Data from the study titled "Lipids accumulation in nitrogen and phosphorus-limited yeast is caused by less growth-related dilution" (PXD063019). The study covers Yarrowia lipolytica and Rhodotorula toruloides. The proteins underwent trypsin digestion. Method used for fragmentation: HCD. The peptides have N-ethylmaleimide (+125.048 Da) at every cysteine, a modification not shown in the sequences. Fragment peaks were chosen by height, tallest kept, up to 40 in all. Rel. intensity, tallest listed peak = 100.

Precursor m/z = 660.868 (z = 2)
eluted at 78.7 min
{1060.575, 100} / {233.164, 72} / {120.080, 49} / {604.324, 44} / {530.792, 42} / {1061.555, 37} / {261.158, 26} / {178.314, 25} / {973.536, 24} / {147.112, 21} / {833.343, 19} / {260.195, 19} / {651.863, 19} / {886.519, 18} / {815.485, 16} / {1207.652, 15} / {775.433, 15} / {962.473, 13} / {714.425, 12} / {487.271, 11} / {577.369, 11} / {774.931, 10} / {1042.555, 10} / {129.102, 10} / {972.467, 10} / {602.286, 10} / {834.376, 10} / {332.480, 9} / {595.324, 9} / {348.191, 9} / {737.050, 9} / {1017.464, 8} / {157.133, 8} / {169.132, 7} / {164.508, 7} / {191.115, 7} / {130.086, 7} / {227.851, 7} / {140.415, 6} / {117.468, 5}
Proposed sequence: IFSSATHFAVLK (confident, 99%)
PTMs: none | Molecular formula: C63H97N15O16 | Monoisotopic mass: 1319.7238 Da | Share of listed intensity explained: 77% | Backbone bonds with an ion: 10 of 11 | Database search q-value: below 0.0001 | Precursor neutral mass: 1319.721 Da
Explained peaks:
{1060.575, 100} [y10] / {233.164, 72} [a2] / {120.080, 49} [imm F] / {604.324, 44} [y11²⁺] / {530.792, 42} [y10²⁺] / {1061.555, 37} [b10] / {261.158, 26} [b2] / {178.314, 25} [?] / {973.536, 24} [y9] / {147.112, 21} [y1] / {833.343, 19} [?] / {260.195, 19} [y2] / {651.863, 19} [precursor-H2O²⁺] / {886.519, 18} [y8] / {815.485, 16} [y7] / {1207.652, 15} [y11] / {775.433, 15} [?] / {962.473, 13} [b9] / {714.425, 12} [y6] / {487.271, 11} [y9²⁺] / {577.369, 11} [y5] / {774.931, 10} [?] / {1042.555, 10} [y10-H2O] / {129.102, 10} [y1-H2O] / {972.467, 10} [?] / {602.286, 10} [?] / {834.376, 10} [?] / {332.480, 9} [?] / {595.324, 9} [y11-H2O²⁺] / {348.191, 9} [b3] / {737.050, 9} [?] / {1017.464, 8} [?] / {157.133, 8} [?] / {169.132, 7} [?] / {164.508, 7} [?] / {191.115, 7} [?] / {130.086, 7} [y1-NH3] / {227.851, 7} [?] / {140.415, 6} [?] / {117.468, 5} [?]